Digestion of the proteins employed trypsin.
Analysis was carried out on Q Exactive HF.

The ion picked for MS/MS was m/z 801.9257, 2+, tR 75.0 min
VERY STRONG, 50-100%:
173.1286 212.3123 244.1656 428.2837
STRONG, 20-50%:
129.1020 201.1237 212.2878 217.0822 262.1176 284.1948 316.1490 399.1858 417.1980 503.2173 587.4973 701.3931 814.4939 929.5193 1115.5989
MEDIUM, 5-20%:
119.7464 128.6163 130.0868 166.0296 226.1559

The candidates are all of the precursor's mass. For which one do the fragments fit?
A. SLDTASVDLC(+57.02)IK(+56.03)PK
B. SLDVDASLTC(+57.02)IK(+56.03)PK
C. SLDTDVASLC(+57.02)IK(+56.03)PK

A; SLDTASVDLC(+57.02)IK(+56.03)PK. Matching the b and y ions to the spectrum gives 9 for A, 5 for B and 7 for C.

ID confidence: very likely, 90%
Peak labels: 244.17 = y(2), 428.28 = y(3), 701.39 = y(5), 814.49 = y(6), 929.52 = y(7), 1115.60 = y(9), 201.12 = b(2), 316.15 = b(3), 417.20 = b(4), 129.10 = y(1)-18, 130.09 = y(1)-17, 226.16 = y(2)-18, 399.19 = b(4)-18, 173.13 = a(2), 217.08 = int(DT)